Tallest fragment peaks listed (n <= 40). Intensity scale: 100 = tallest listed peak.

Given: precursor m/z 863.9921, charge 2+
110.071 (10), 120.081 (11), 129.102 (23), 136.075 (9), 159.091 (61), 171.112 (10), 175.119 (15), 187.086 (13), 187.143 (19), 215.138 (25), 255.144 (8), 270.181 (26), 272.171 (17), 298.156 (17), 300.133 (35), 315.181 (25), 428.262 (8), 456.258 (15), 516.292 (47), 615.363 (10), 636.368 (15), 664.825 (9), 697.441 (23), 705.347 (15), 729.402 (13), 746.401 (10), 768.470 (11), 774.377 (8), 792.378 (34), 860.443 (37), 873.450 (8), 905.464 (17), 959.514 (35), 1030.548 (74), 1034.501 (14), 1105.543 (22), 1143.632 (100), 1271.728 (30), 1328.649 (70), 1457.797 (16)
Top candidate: ADLRKLAVNMVPFPR (prob. 99%)
Modifications: none; Chemical formula: C78H131N23O19S; Error: -0.9 ppm; Matched intensity: 49%; Bond coverage: 10 of 14; Residues the ladder does not order: A1-R4, P12-F13
Matched peaks: immonium F (120.08), int(AV) (171.11), y1 (175.12), y2-NH3 (255.14), y2 (272.17), a4 (428.26), b4 (456.26), y4 (516.29), y5 (615.36), y11^2 (636.37), b6 (697.44), y6 (746.40), b7 (768.47), y7 (860.44), y8 (959.51), y9 (1030.55), y10 (1143.63), y11 (1271.73)

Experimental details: Material from Homo sapiens was analysed. Precursor fragmentation: HCD.